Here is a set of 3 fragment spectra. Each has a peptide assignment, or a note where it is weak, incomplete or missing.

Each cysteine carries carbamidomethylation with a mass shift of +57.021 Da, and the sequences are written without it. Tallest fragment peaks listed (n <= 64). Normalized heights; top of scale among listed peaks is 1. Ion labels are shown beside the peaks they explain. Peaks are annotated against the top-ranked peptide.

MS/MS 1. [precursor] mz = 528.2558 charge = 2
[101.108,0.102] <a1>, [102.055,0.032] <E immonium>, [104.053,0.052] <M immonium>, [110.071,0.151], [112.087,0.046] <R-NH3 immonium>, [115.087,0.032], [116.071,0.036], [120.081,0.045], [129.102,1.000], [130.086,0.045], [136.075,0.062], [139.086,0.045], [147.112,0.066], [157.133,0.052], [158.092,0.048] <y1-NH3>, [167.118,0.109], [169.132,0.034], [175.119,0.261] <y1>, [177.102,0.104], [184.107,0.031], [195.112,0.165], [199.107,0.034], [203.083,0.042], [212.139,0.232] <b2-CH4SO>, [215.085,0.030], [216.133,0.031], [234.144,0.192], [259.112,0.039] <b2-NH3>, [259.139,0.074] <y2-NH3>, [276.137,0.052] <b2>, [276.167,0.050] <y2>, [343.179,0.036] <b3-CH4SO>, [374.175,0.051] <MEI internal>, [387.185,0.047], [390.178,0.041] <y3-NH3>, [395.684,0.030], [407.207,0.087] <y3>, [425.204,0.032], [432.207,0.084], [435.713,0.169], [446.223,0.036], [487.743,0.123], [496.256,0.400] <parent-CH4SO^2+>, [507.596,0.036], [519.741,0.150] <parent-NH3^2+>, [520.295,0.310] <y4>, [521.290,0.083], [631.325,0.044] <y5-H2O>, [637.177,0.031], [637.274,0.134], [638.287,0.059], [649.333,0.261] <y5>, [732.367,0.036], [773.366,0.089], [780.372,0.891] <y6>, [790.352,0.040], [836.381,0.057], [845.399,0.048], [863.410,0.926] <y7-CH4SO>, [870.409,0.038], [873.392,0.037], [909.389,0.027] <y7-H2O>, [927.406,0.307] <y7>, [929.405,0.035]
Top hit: KM(+15.99)MEIMTR
Confidence: 0.99
Other candidates: none found
Formula: C42H78N12O13S3 | Explained intensity: 56% | Cleavages seen: 7 of 7 | Observed mass: 1054.497 Da | Order not fixed by the main ion series: none

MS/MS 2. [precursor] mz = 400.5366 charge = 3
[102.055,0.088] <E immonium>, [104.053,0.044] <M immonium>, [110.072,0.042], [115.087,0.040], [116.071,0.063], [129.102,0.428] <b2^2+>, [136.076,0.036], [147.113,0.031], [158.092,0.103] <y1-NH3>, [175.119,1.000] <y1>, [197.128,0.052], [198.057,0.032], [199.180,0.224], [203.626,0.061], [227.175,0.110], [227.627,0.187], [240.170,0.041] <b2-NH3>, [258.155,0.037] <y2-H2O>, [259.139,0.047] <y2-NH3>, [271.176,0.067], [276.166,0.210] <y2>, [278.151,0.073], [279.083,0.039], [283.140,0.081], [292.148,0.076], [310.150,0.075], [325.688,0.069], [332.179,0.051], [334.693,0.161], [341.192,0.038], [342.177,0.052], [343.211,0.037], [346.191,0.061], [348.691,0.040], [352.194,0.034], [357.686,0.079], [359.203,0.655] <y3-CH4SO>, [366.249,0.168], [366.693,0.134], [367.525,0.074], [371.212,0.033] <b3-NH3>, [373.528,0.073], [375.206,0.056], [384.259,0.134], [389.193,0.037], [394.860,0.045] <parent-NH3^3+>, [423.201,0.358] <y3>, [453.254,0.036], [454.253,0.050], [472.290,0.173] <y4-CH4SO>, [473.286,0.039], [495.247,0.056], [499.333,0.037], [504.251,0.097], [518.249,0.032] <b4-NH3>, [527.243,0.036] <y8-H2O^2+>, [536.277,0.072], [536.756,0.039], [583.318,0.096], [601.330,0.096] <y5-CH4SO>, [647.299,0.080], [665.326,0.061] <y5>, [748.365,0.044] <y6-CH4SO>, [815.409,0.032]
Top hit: KKMM(+15.99)EIM(+15.99)TR
Confidence: 0.80
Other candidates: KKM(+15.99)MEIM(+15.99)TR (confidence 0.20)
Observed mass: 1198.588 Da

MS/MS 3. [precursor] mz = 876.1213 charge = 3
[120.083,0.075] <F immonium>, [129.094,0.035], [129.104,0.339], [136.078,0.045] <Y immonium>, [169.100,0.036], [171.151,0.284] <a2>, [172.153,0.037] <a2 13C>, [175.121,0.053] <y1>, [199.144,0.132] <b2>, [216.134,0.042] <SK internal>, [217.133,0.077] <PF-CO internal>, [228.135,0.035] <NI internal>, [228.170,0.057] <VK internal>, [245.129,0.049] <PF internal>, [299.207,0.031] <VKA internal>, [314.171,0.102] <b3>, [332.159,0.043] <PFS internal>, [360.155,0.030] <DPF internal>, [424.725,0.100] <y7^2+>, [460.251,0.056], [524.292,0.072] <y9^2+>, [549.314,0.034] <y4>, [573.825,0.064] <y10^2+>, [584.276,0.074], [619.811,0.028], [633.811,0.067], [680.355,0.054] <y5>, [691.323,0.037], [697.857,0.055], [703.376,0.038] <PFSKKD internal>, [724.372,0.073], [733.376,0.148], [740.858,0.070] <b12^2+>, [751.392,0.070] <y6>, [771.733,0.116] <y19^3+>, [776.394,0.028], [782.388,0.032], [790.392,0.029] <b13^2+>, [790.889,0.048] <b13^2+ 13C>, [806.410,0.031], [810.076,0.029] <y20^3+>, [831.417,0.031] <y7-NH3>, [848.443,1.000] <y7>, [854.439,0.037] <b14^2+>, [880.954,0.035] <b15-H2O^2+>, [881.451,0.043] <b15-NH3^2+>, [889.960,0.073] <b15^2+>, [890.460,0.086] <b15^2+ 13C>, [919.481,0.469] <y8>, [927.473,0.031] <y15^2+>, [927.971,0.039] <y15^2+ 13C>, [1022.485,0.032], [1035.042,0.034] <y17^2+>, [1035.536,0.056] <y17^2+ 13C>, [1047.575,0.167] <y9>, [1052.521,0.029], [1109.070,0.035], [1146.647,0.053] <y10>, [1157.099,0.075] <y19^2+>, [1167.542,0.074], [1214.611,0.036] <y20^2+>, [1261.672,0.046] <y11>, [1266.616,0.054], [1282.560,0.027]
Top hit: VVDPFSKKDWYDVKAPAMFNIR
Confidence: 0.99
Other candidates: none found
Formula: C123H184N30O32S | Explained intensity: 76% | Cleavages seen: 13 of 21 | Observed mass: 2625.342 Da | Order not fixed by the main ion series: P4-F5, S6-K7, K8-Y11, F19-I21

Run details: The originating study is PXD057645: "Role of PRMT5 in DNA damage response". The sample is from Homo sapiens. Enzyme used for proteolysis: trypsin. The measurements used Orbitrap Exploris 240 as the mass spectrometer and HCD for fragmentation.